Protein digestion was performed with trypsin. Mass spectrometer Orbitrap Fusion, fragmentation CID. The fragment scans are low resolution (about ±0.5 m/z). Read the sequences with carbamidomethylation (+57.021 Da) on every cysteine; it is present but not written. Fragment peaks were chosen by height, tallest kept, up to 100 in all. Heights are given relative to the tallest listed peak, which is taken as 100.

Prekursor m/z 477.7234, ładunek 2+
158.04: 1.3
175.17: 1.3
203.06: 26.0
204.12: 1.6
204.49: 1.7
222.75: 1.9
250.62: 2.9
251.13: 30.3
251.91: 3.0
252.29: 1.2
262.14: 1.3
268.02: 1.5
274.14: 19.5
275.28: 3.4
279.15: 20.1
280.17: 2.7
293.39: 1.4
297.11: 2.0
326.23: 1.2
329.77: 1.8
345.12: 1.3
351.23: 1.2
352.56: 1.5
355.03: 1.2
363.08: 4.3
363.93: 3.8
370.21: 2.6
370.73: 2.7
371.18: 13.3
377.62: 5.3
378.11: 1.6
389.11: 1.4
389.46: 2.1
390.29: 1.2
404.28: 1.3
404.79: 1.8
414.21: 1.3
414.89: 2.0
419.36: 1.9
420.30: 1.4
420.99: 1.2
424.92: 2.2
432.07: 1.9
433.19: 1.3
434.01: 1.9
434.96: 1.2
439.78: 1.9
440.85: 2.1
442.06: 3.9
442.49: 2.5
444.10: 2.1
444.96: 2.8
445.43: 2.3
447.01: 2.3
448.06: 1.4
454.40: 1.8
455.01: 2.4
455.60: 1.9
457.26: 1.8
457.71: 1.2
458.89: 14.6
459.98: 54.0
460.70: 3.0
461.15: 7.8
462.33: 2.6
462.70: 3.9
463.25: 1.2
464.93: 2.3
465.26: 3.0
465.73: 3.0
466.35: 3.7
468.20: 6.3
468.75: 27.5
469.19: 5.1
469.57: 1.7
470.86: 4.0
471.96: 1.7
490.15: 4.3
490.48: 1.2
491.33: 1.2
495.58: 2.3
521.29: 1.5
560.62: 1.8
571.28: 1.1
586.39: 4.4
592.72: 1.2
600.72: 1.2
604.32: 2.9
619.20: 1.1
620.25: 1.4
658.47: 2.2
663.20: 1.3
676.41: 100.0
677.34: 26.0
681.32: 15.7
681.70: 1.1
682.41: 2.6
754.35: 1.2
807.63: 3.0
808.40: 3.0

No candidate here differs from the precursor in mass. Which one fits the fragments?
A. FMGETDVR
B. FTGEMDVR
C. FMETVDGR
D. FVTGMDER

(A)
Number of matched b and y ions: 11 for A, 7 for B, 6 for C and 7 for D.

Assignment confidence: 99%
Peak assignments: 274.14 is y2; 490.15 is y4; 676.41 is y6; 279.15 is b2; 465.26 is b4; 681.32 is b6; 371.18 is y3-H2O; 251.13 is a2; 468.75 is p-H2O^2; 677.34 is y6 iso1